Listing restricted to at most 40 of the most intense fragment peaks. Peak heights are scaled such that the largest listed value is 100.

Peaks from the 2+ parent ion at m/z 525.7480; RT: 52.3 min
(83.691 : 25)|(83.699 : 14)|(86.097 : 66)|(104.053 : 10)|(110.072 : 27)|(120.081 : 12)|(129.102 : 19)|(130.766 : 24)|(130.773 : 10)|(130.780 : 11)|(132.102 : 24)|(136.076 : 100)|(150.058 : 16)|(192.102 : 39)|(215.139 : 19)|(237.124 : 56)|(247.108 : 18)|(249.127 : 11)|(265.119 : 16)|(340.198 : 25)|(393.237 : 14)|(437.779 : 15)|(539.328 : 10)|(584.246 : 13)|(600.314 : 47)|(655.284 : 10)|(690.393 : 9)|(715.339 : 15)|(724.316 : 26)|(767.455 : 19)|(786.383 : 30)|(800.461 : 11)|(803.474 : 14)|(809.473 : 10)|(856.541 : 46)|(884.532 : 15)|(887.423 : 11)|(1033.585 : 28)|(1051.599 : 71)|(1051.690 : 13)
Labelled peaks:
* 132.102 = y1+ +L
* 340.198 = y3+ +HA
* 600.314 = y5+ +PY
* 715.339 = y6+ +D
* 786.383 = y7+ +A
* 887.423 = y8+ +T
* 265.119 = b2+ +YT
* 247.108 = b2-H2O+
* 237.124 = a2+
* 86.097 = imm L/I
* 110.072 = imm H
* 136.076 = imm Y
Candidate: YTADPYHAL [0.99]
Mods: none
Calculated monoisotopic mass: 1049.4818 Da
Precursor error: -0.3 ppm
Intensity explained: 45%
Protein: RNA binding protein fox-1 homolog 2 (RBFOX2, O43251)
Organism: Homo sapiens
Order not fixed by the main ion series: P5-Y6, H7-A8

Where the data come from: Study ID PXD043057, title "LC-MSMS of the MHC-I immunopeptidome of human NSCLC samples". The specimen is from Homo sapiens. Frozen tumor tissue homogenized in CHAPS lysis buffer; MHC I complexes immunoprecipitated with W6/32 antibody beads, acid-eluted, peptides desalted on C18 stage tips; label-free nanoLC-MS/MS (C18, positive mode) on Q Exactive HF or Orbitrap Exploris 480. Recorded for this sample: material: lung tumor tissue; clinical group: non-small cell lung carcinoma; extract: MHC class I immunoprecipitation (W6/32), eluted peptides. Protease digestion: not performed.